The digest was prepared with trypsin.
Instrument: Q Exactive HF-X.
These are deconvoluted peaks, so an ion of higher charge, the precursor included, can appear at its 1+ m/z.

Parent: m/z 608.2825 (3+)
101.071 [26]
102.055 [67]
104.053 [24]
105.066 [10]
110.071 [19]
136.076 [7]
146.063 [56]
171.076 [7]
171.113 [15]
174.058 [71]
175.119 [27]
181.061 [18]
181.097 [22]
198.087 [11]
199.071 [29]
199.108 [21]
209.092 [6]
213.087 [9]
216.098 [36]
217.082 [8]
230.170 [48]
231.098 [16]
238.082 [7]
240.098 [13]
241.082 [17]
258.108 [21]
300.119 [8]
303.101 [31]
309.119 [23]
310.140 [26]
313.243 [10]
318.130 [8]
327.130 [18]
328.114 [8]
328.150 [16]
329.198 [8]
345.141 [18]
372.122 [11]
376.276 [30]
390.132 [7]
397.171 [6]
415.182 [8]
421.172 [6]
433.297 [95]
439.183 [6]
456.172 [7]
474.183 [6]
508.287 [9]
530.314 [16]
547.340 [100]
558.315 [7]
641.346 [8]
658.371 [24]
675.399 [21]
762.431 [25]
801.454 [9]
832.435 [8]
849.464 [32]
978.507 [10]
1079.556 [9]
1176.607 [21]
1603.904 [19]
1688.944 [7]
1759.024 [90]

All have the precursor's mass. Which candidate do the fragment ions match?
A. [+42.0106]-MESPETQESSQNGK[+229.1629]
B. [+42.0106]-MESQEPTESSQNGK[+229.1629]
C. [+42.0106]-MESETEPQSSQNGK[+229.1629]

Option B.

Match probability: 99%
Assigned peaks:
ion	m/z
y1	376.276
y2	433.297
y3	547.340
y4	675.399
y5	762.431
y6	849.464
y7	978.507
y8	1079.556
y9	1176.607
b1	174.058
b2	303.101
b3	390.132
y3-NH3	530.314
y4-NH3	658.371
y6-NH3	832.435
b3-H2O	372.122
a1	146.063
internal PT-CO	171.113
internal PT-H2O	181.097
internal SQ-H2O	198.087
internal ES-H2O	199.071
internal PT	199.108
internal TE-H2O	213.087
internal SQ	216.098
internal ES	217.082
internal TE	231.098
internal QE-H2O	240.098
internal QE	258.108
internal TES-H2O	300.119
internal EPT-H2O	310.140
internal TES	318.130
internal ESQ-H2O	327.130
internal EPT	328.150
internal ESQ	345.141
internal PTES	415.182
internal ESQE	474.183
imm(Q)	101.071
imm(E)	102.055
imm(M)	104.053
cleaved tag	230.170